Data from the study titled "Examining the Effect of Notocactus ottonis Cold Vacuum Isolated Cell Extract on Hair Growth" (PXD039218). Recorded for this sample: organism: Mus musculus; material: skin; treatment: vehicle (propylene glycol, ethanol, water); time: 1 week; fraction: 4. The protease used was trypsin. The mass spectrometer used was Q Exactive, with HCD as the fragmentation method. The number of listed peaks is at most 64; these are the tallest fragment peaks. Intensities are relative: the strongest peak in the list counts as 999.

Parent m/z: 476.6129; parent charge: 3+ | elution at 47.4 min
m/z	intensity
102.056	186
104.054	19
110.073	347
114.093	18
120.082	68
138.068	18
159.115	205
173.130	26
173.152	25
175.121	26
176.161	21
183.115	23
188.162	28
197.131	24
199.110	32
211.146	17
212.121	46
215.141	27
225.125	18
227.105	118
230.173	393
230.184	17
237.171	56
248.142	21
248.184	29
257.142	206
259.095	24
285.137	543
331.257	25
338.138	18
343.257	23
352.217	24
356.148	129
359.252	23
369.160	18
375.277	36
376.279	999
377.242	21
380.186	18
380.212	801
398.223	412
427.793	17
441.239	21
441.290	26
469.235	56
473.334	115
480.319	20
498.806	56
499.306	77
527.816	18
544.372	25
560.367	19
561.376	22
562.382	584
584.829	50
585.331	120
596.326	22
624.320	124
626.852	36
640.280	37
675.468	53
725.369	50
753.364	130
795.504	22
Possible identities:
1. HFLPEEISVK[TMT6plex] | 99%
PTMs: a TMT 6/10/11-plex tag on K10 | Formula: C64[13C]4H107N14[15N]O18 | Calculated monoisotopic mass: 1426.8023 Da | Mass error: +10.2 ppm | Explained intensity: 79% | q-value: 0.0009 | Source protein: Heat shock protein beta-6 (Hspb6, Q5EBG6)
Peak assignments:
102.056	186	immonium E
104.054	19	unassigned
110.073	347	immonium H
114.093	18	unassigned
120.082	68	immonium F
138.068	18	unassigned
159.115	205	unassigned
173.130	26	unassigned
173.152	25	unassigned
175.121	26	unassigned
176.161	21	unassigned
183.115	23	unassigned
188.162	28	unassigned
197.131	24	unassigned
199.110	32	int PE-CO
211.146	17	int LP
212.121	46	unassigned
215.141	27	unassigned
225.125	18	unassigned
227.105	118	int PE
230.173	393	intact tag
230.184	17	unassigned
237.171	56	unassigned
248.142	21	b4 2+
248.184	29	unassigned
257.142	206	a2
259.095	24	int EE
285.137	543	b2
331.257	25	unassigned
338.138	18	int PEE-H2O
343.257	23	unassigned
352.217	24	unassigned
356.148	129	int PEE
359.252	23	y1-NH3
369.160	18	unassigned
375.277	36	unassigned
376.279	999	y1
377.242	21	unassigned
380.186	18	unassigned
380.212	801	b3-H2O
398.223	412	b3
427.793	17	unassigned
441.239	21	unassigned
441.290	26	unassigned
469.235	56	int LPEE
473.334	115	unassigned
480.319	20	unassigned
498.806	56	unassigned
499.306	77	unassigned
527.816	18	unassigned
544.372	25	y3-H2O
560.367	19	unassigned
561.376	22	unassigned
562.382	584	y3
584.829	50	unassigned
585.331	120	unassigned
596.326	22	a5
624.320	124	b5
626.852	36	unassigned
640.280	37	unassigned
675.468	53	y4
725.369	50	a6
753.364	130	b6
795.504	22	unassigned